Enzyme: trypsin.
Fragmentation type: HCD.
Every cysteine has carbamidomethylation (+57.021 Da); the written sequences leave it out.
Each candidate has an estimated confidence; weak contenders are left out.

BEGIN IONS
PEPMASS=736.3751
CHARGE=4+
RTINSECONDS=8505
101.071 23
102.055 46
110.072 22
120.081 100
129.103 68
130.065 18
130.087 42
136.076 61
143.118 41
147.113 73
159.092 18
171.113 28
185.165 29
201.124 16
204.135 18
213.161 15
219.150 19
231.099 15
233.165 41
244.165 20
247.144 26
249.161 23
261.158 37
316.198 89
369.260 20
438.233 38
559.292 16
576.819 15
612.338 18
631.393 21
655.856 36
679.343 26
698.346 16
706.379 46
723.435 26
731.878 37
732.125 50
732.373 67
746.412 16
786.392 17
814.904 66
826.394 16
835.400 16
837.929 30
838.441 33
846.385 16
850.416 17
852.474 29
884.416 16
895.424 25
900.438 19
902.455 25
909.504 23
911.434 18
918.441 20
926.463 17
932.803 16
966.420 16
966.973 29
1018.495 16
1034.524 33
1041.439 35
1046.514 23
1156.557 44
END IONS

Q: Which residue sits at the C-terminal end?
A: Lysine, i.e. K.

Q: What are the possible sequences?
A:
#1 IVRPWAEGTEEGARWLTDEDTRNLK (prob. 99%)

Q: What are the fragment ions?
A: y1 = 147.11, y5 = 631.39, y5 2+ = 316.20, y6 = 746.41, y7 2+ = 438.23, y14 2+ = 837.93, y15 2+ = 902.46, y16 2+ = 966.97, y21 3+ = 826.39, b2 = 213.16, b3 = 369.26, b6 = 723.44, b7 = 852.47, b8 = 909.50, b16 2+ = 926.46, b18 2+ = 1034.52, b20 2+ = 1156.56, b24 3+ = 932.80, y1-H2O = 129.10, y1-NH3 = 130.09, a2 = 185.17, precursor-H2O 4+ = 731.88, precursor-NH3 4+ = 732.13, imm(E) = 102.06, imm(W) = 159.09, precursor-NH3 4+ isotope = 732.37

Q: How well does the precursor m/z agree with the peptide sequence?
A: Calculated m/z: 736.3743; error: +1.0 ppm.

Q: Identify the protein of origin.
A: Protein OS-9 (OS9, Q13438), residues 595 to 619.

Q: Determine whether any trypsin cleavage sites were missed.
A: 2, located after R14 and R22.